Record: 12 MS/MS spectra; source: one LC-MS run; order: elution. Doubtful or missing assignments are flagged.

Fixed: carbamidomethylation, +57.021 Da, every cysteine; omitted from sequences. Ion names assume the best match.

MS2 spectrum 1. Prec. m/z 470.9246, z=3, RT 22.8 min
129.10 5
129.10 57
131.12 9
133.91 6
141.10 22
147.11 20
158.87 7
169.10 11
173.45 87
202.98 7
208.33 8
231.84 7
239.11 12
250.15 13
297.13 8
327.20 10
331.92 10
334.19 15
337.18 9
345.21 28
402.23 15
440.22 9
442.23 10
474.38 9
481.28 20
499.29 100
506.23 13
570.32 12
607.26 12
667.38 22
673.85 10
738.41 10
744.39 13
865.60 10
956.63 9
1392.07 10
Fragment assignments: y1 147.11, y3 345.21, y4 402.23, y5 499.29, y5^2 250.15, y6 570.32, y7 667.38, y7^2 334.19, y8 738.41, b2^2 129.10, b6^2 337.18, b7 744.39, y3-H2O 327.20, y5-H2O 481.28, AP-CO internal 141.10, AP internal 169.10
Best hit: KKEEASAPAPGPTK
Confidence in the match: 99%
Could also be: none in contention
Precursor mass error: +0.4 ppm | Bond coverage: 8 of 13

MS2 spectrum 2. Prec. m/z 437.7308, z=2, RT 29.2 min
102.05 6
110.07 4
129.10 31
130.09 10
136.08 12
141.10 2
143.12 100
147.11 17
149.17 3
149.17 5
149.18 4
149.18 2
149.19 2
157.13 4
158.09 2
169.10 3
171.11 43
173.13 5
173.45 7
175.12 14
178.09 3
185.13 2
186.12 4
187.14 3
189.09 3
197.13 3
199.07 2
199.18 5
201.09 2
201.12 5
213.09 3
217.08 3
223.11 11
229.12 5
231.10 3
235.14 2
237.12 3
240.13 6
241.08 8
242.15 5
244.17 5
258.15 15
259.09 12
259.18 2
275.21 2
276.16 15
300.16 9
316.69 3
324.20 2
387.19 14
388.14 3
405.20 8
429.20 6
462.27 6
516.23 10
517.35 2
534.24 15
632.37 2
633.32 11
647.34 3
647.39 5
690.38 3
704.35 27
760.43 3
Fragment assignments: y1 147.11, y2 276.16, y3 405.20, y4 534.24, y5 633.32, y6 704.35, b2 171.11, b3 242.15, y1-H2O 129.10, y1-NH3 130.09, y2-H2O 258.15, y3-H2O 387.19, y4-H2O 516.23, a2 143.12, VE-CO internal 201.12, VE internal 229.12, EE-CO internal 231.10, EE-H2O internal 241.08, EE internal 259.09, AVE internal 300.16, EEE internal 388.14, AVEE internal 429.20, immonium E 102.05
Best hit: AVAVEEEK
Confidence in the match: 99%
Could also be: none in contention
Precursor mass error: +3.1 ppm | Bond coverage: 6 of 7

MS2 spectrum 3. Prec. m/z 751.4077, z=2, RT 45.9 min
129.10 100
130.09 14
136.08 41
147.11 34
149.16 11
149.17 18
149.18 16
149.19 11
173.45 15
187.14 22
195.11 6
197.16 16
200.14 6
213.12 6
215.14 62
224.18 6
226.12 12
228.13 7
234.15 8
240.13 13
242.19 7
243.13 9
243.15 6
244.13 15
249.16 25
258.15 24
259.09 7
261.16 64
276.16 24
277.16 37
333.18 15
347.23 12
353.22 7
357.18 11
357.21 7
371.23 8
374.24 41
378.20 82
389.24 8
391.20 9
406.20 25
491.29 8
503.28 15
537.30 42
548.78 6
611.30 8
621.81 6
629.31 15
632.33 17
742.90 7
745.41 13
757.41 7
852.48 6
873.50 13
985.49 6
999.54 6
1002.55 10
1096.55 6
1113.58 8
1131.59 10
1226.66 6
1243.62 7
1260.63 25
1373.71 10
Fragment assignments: y1 147.11, y2 276.16, y3 389.24, y4 503.28, y5 632.33, y6 745.41, y7 873.50, y8 1002.55, y9 1131.59, y10 1260.63, y11 1373.71, b2 242.19, b3 371.23, b5 629.31, b6 757.41, b8 999.54, b9 1113.58, b10 1226.66, y1-H2O 129.10, y1-NH3 130.09, y2-H2O 258.15, y10-H2O^2 621.81, b2-H2O 224.18, b3-H2O 353.22, b5-H2O 611.30, b7-H2O 852.48, b9-NH3 1096.55, b9-NH3^2 548.78, precursor-NH3^2 742.90, IEN internal 357.18
Best hit: KIEEEKIENIEK
Confidence in the match: 99%
Could also be: none in contention
Precursor mass error: -1.8 ppm | Bond coverage: 11 of 11

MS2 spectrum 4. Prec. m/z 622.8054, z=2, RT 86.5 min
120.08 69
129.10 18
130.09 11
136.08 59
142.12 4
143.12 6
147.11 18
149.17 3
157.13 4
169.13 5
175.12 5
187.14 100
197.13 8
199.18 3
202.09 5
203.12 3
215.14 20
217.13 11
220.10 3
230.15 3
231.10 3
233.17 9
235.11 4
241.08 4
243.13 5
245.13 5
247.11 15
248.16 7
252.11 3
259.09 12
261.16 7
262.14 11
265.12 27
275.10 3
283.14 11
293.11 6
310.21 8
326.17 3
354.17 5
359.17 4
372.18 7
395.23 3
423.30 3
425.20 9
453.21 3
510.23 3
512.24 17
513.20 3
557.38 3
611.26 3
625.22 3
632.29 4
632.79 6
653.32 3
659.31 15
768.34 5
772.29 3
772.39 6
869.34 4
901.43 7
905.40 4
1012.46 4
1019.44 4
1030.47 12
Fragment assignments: y1 147.11, y2 262.14, y3 425.20, y4 512.24, y5 659.31, y6 772.39, y7 901.43, y8 1030.47, b2 215.14, y1-H2O 129.10, y1-NH3 130.09, y8-H2O 1012.46, b2-H2O 197.13, b3-H2O 326.17, a2 187.14, EE-CO internal 231.10, IF-CO internal 233.17, FS internal 235.11, EE-H2O internal 241.08, IE internal 243.13, EE internal 259.09, IF internal 261.16, IEE-H2O internal 354.17, IEE internal 372.18, FSYD internal 513.20, immonium F 120.08, immonium Y 136.08
Best hit: TIEEIFSYDK
Confidence in the match: 99%
Could also be: none in contention
Precursor mass error: -0.8 ppm | Bond coverage: 8 of 9
Likely interfering peptide: EYFYPFNHDEEFTK, charge 3, m/z 622.60; its peaks: y2 248.16, b2 293.11, y3 395.23, y5 653.32, y6 768.34, y7 905.40, y8 1019.44

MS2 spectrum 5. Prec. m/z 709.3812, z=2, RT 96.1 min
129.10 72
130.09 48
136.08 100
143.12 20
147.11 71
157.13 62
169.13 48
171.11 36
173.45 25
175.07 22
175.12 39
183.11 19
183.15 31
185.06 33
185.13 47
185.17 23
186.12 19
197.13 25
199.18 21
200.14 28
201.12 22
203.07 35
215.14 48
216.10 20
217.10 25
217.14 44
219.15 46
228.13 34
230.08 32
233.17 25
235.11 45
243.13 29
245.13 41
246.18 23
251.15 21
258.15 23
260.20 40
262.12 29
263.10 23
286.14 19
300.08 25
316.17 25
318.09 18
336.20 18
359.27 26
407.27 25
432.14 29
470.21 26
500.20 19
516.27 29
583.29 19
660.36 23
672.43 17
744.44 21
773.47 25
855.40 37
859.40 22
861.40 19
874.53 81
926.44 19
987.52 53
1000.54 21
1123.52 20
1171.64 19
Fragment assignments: y1 147.11, y2 260.20, y3 407.27, b2 262.12, y1-H2O 129.10, y1-NH3 130.09
Best hit: FNEQEIHLFLK
Confidence in the match: 90%
Could also be: none in contention
Precursor mass error: +5.4 ppm | Bond coverage: 4 of 10
Likely interfering peptide: DSDNITTALEIVK, charge 2, m/z 709.87; its peaks: b2 203.07, y2 246.18, b3 318.09, y3 359.27, b4 432.14, y6 672.43, y8 874.53

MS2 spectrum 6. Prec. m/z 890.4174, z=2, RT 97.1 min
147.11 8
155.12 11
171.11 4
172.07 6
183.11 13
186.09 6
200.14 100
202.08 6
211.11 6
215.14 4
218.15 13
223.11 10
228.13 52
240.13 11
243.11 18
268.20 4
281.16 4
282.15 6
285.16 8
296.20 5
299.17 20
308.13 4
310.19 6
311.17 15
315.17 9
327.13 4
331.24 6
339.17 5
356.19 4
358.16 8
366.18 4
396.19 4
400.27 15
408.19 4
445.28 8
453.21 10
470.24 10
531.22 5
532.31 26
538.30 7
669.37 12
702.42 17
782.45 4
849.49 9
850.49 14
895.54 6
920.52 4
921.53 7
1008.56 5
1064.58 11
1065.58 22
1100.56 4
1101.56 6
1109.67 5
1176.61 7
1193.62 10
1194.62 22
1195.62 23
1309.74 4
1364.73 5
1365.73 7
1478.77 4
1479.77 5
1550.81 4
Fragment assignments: y1 147.11, y10 1195.62, b3 308.13, a2 223.11
Best hit: SYGYNLDVENIYAMK
Confidence in the match: 60%
Could also be: none in contention

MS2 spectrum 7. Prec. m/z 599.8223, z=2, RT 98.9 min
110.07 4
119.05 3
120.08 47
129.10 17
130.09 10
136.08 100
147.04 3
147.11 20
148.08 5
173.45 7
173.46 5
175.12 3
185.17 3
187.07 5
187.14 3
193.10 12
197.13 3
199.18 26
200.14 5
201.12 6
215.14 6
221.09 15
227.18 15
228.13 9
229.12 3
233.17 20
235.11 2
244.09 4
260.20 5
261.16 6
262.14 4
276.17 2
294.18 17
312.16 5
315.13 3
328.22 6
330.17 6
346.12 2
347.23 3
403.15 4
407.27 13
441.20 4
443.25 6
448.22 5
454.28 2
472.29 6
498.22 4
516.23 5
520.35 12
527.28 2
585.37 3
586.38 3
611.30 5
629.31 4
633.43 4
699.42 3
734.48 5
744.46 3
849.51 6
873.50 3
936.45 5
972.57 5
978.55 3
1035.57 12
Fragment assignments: y1 147.11, y2 294.18, y3 407.27, y4 520.35, y5 633.43, y6 734.48, y7 849.51, y8 978.55, y9 1035.57, b2 221.09, y1-H2O 129.10, y1-NH3 130.09, y2-H2O 276.17, a2 193.10, GE internal 187.07, TI-CO internal 187.14, TI-H2O internal 197.13, IL-CO internal 199.18, TI internal 215.14, IL internal 227.18, LF-CO internal 233.17, LF internal 261.16, DTI-H2O internal 312.16, TIL internal 328.22, DTI internal 330.17, EDT internal 346.12, GEDT internal 403.15, DTIL internal 443.25, immonium F 120.08, immonium Y 136.08
Best hit: YGEDTILLFK
Confidence in the match: 99%
Could also be: none in contention
Precursor mass error: +1.6 ppm | Bond coverage: 9 of 9

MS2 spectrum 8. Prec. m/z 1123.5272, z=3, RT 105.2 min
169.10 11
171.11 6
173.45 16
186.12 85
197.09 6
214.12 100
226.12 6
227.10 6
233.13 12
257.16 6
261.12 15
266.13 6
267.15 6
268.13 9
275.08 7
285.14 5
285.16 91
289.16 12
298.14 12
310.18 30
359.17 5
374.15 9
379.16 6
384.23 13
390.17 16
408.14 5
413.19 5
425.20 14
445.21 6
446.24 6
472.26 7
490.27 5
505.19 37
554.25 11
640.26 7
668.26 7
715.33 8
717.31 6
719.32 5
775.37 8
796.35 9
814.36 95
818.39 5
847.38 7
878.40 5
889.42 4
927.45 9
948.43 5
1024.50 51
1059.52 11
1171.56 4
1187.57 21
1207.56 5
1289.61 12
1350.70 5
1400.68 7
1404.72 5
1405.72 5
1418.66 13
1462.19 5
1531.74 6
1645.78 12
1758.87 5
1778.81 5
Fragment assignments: y2 310.18, y3 425.20, y4 554.25, y5 717.31, y6 814.36, y7 927.45, y8 1024.50, y9 1187.57, y14 1778.81, b2 214.12, b3 285.16, b4 384.23, y6-H2O 796.35, b2-NH3 197.09, b3-H2O 267.15, b3-NH3 268.13, a2 186.12, a3 257.16, VA internal 171.11, PE internal 227.10, YP-CO internal 233.13, YP internal 261.12, HQ internal 266.13, FH internal 285.14, PEA internal 298.14, PYE internal 390.17, YED internal 408.14, FHQ internal 413.19, PEAF internal 445.21, PYED internal 505.19, PYEDY internal 668.26, PLPYED internal 715.33
Best hit: NVAVFDTAFHQTMKPEAFM[Oxidation]YPLPYEDYK
Confidence in the match: 85%
Could also be: none in contention
Precursor mass error: +0.8 ppm | Bond coverage: 12 of 27

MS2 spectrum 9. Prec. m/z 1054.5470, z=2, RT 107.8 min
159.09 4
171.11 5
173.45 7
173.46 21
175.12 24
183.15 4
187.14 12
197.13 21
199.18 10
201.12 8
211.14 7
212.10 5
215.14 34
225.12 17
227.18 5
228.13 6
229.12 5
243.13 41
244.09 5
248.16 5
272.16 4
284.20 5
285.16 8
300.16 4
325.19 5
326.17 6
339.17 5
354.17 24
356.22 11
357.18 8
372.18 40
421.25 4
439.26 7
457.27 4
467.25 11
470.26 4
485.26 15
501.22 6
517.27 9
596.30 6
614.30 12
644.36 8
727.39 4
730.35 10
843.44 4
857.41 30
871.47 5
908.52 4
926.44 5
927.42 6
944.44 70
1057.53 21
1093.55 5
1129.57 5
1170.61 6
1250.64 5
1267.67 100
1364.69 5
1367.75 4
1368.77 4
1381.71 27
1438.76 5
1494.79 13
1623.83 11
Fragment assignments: y1 175.12, y4 517.27, y7 857.41, y8 944.44, y9 1057.53, y10 1170.61, y11 1267.67, y12 1381.71, y13 1494.79, y14 1623.83, b2 243.13, b3 372.18, b4 485.26, b5 614.30, b6 727.39, y8-H2O 926.44, y8-NH3 927.42, y11-NH3 1250.64, y12-NH3 1364.69, b2-H2O 225.12, b3-H2O 354.17, b4-H2O 467.25, b5-H2O 596.30, a2 215.14, a4 457.27, PL-CO internal 183.15, LI-CO internal 199.18, IS internal 201.12, PL internal 211.14, NP internal 212.10, LI internal 227.18, LN internal 228.13, LD internal 229.12, NE internal 244.09, LNP internal 325.19, ELN-H2O internal 339.17, IEI internal 356.22, ELN internal 357.18, IELN internal 470.26
Best hit: EIEIELNPLISPNENLDR
Confidence in the match: 99%
Could also be: none in contention
Precursor mass error: -0.1 ppm | Bond coverage: 12 of 17

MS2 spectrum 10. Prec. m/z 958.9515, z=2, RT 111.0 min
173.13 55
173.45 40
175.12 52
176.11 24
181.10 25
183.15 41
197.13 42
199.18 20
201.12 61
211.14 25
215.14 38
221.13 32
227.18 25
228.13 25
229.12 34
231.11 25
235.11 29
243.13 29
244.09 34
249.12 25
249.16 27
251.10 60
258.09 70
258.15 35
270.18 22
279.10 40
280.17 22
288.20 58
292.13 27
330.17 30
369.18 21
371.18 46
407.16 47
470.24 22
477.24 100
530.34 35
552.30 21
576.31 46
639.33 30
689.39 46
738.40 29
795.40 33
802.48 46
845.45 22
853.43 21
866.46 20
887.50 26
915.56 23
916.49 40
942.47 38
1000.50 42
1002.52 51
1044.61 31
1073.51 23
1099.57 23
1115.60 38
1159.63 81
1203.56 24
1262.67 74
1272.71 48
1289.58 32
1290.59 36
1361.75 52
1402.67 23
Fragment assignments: y4 552.30, y5 639.33, y6 738.40, y7 853.43, y8 1000.50, y9 1099.57, b2 249.12, y2-H2O 258.15, b2-H2O 231.11, a2 221.13
Best hit: FTYQDYVFDVSYIEK
Confidence in the match: 90%
Could also be: none in contention
Precursor mass error: +0.2 ppm | Bond coverage: 7 of 14

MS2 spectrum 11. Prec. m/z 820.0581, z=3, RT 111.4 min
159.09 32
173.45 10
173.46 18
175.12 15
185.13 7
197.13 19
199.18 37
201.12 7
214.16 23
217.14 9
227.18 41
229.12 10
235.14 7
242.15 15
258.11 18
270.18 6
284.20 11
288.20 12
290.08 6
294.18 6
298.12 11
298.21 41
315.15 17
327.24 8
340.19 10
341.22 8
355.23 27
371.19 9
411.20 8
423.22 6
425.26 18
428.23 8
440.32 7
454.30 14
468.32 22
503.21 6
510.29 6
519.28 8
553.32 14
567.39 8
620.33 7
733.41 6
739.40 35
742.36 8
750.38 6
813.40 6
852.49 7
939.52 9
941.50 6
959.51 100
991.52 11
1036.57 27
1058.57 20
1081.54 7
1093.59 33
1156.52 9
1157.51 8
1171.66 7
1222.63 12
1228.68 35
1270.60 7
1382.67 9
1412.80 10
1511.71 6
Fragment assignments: y1 175.12, y2 288.20, y3 425.26, y4 553.32, y5 739.40, y6 852.49, y7 939.52, y8 1036.57, y9 1093.59, y10 1222.63, y11 1382.67, y12 1511.71, b2 242.15, b3 428.23, b3-NH3 411.20, a2 214.16, immonium W 159.09
Best hit: QLWQYVEECEGPSIWQHLR
Confidence in the match: 99%
Could also be: none in contention
Precursor mass error: -0.4 ppm | Bond coverage: 14 of 18
Likely interfering peptide: SPEVSHILAGINGVEVLDDYTVK, charge 3, m/z 819.10; its peaks: y4 510.29, b7 750.38, b10 991.52, y9 1081.54

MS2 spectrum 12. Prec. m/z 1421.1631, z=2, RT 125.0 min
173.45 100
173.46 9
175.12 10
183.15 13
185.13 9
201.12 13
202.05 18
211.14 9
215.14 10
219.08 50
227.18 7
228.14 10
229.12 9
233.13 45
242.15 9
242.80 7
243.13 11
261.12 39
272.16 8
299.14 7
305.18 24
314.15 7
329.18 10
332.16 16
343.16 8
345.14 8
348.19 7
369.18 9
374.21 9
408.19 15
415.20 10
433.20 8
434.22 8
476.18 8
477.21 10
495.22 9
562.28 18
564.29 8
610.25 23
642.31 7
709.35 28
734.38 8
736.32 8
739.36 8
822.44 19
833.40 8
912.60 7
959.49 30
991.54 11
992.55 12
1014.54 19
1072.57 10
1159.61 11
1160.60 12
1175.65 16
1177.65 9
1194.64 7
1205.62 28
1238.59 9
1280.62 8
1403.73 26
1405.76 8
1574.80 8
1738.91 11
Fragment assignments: y3 305.18, y4 434.22, y6 562.28, y7 709.35, y8 822.44, y9 959.49, y10 1072.57, y11 1159.61, y13 1403.73, y15 1574.80, b2 219.08, b3 332.16, b3-H2O 314.15, FSL internal 348.19, LPY internal 374.21, PYF internal 408.19, PYFS internal 495.22, PYFSD internal 610.25
Best hit: AM[Oxidation]LPYFSDYYGNPFSLHLFGAETGK
Confidence in the match: 99%
Could also be: none in contention
Precursor mass error: -1.4 ppm | Bond coverage: 12 of 24

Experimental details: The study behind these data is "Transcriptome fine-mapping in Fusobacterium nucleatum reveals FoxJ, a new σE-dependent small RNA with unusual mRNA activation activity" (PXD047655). Taxonomy: Fusobacterium nucleatum subsp. nucleatum ATCC 23726. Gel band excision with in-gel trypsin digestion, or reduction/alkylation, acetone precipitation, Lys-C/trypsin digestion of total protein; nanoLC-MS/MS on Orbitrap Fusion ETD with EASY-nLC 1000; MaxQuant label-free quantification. Sample details: strain: ATCC 23726; material: cells; genome: NZ_CP028109.1. Peptides were generated by digestion with trypsin. The mass spectrometer used was Orbitrap Fusion, with HCD as the fragmentation method.